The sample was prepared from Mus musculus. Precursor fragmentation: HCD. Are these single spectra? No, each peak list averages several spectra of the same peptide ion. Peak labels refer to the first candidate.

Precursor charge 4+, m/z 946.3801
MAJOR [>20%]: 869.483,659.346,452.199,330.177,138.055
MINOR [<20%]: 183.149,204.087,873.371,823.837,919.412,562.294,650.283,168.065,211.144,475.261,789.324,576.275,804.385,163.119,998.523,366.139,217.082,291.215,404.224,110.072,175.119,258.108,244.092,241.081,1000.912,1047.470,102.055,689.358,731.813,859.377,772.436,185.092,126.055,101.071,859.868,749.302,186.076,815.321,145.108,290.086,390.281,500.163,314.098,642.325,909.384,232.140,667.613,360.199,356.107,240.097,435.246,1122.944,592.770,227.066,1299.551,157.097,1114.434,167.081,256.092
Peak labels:
- y1 +R, 175.119
- y4 +GAT, 404.224
- y5 +A, 475.261
- y6 +S, 562.294
- y7 +P, 659.346
- y7++, 330.177
- y8 +L, 772.436
- y9 +P, 869.483
- y9++, 435.246
- y10 +E, 998.523
- b1 +[iTRAQ4plex]-S, 232.140
- b2 +Q, 360.199
- b4 +SE, 576.275
- b5 +L, 689.358
- b6 +D, 804.385
- b7 +D, 919.412
- b8 +Q, 1047.470
- b9++ +H, 592.770
- b10 +D, 1299.551
- b10++, 650.283
- b11++ +Y, 731.813
- b12++ +D, 789.324
- y7-NH3, 642.325
- b13-H3PO4++, 823.837
- b14-H3PO4++, 873.371
- b18-H3PO4++, 1114.434
- internal PS-CO, 157.097
- internal PS-H2O, 167.081
- internal PL-CO, 183.149
- internal PS, 185.092
- internal PL, 211.144
- internal SE, 217.082
- internal QE-H2O, 240.097
- internal DQ, 244.092
- internal QE, 258.108
- imm. Q, 101.071
- imm. E, 102.055
- imm. H, 110.072
- intact tag, 145.108
Putative peptide: [iTRAQ4plex]-SQSELDDQHDYDS[Phospho]VAS[Phospho]DEDTDQEPLPSAGATR
Probability: 70%
Other contenders: [iTRAQ4plex]-SQSELDDQHDYDS[Phospho]VASDEDT[Phospho]DQEPLPSAGATR 25%
Localization is not certain.
From protein: ARF GTPase-activating protein GIT1 (Git1, Q68FF6) | Residues: 382-413 | Taxon: Mus musculus